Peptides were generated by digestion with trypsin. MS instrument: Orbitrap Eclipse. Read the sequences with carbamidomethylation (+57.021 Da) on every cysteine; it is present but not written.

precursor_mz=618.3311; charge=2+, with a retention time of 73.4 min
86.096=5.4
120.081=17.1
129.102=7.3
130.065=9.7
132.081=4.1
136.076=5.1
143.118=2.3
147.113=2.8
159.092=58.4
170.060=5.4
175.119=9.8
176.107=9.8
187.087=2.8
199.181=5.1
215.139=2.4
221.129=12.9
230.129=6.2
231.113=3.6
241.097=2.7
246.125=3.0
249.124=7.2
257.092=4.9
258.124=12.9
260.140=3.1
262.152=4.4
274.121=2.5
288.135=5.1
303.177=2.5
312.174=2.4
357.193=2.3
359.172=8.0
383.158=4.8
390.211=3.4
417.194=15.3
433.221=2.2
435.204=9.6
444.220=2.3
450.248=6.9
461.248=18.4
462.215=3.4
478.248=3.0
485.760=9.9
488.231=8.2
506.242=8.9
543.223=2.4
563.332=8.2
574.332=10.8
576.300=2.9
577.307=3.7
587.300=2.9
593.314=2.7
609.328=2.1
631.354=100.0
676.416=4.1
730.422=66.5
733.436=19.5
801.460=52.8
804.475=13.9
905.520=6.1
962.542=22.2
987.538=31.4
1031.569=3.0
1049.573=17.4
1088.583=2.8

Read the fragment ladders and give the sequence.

Precursor record: m/z 618.3311 | charge 2+ | neutral mass 1234.648 Da.

Beginning at water plus a proton (19.018), read the y ions from the C-terminus:
y1 175.119: +156.101 = R
y2 262.152: +87.033 = S
y3 390.211: +128.059 = Q
y4 461.248: +71.037 = A
y5 574.332: +113.084 = L/I
y6 631.354: +57.022 = G
y7 730.422: +99.068 = V
y8 801.460: +71.038 = A
y9 987.538: +186.078 = W
y10 1088.583: +101.045 = T
From: last y ion; to: whole peptide (MH+); difference: 147.07 = F

b series, read from the N-terminus, starting from a proton (1.007):
b2 249.124: +248.117 = a gap that could be F + T
b3 435.204: +186.080 = W
b4 506.242: +71.038 = A

FTWAVGIAQSR, calculated mass 1234.646 Da, is the peptide that was matched. The mass differences alone cannot distinguish L from I.

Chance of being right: 0.99
Marked peaks: 175.119 = y1+; 262.152 = y2+; 390.211 = y3+; 461.248 = y4+; 574.332 = y5+; 631.354 = y6+; 730.422 = y7+; 801.460 = y8+; 987.538 = y9+; 1088.583 = y10+; 249.124 = b2+; 435.204 = b3+; 506.242 = b4+; 444.220 = y4-NH3+; 485.760 = y9-NH3++; 231.113 = b2-H2O+; 417.194 = b3-H2O+; 488.231 = b4-H2O+; 587.300 = b5-H2O+; 221.129 = a2+; 478.248 = a4+; 609.328 = prec-H2O++; 230.129 = int WA-CO; 258.124 = int WA; 260.140 = int TW-CO; 288.135 = int TW; 357.193 = int WAV; 359.172 = int TWA; 86.096 = imm(L/I); 120.081 = imm(F); 159.092 = imm(W)
Looks chimeric with: WSGTAGLIFQR, charge 2, m/z 618.33; its peaks: 274.121 = b2+; 303.177 = y2+; 450.248 = y3+; 563.332 = y4+; 676.416 = y5+; 733.436 = y6+; 804.475 = y7+; 905.520 = y8+; 962.542 = y9+; 1049.573 = y10+